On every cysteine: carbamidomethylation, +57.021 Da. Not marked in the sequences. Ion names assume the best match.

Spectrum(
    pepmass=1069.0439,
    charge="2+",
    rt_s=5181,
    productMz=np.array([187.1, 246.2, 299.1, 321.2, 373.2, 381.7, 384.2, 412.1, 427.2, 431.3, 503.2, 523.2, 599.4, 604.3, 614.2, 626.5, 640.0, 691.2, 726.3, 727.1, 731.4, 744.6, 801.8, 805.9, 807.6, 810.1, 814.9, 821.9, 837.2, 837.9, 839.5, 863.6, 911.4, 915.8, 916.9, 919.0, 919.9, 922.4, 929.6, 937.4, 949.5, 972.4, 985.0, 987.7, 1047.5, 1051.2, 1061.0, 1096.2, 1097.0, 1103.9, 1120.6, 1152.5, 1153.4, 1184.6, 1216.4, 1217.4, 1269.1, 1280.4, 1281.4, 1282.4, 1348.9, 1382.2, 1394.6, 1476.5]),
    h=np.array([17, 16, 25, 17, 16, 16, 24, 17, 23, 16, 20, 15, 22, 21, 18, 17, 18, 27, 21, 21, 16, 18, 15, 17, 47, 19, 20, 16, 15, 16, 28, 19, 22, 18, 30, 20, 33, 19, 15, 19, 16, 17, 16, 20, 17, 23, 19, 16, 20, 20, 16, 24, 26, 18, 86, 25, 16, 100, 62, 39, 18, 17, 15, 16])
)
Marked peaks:
- y11, 1280.4
- y11 isotope, 1281.4
- y17^2, 919.9
- b9-H2O, 839.5
- b3, 299.1
- a4, 384.2
- b8-H2O, 726.3
- y16^2, 863.6
- b10-NH3, 937.4
- b8, 744.6
- b4, 412.1
- b6-NH3, 523.2
Peptide matches:
1. LQGIGAGFIPSVM(ox)DM(ox)SLVNR, fairly high, 90%
Calculated monoisotopic mass: 2136.0707 Da
Matched intensity: 26%
Backbone bonds with an ion: 4 of 19
From protein: Cysteine synthase (cysK, D6GPW2)
Position in protein: 217-236
Organism: Filifactor alocis
Precursor neutral mass: 2136.073 Da
Order not fixed by the main ion series: L1-G3, G5-F8, P10-R20

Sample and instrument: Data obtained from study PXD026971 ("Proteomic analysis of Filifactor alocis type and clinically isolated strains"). The sample was sourced from Filifactor alocis. Recorded for this sample: material: cells; medium: fastidious anaerobe agar; time: 3 days; extract: tryptic digest (PreOmics iST). Cleaved with trypsin. These are HCD spectra acquired on Orbitrap Fusion. Low-resolution MS/MS; allow 0.5 m/z on fragment masses.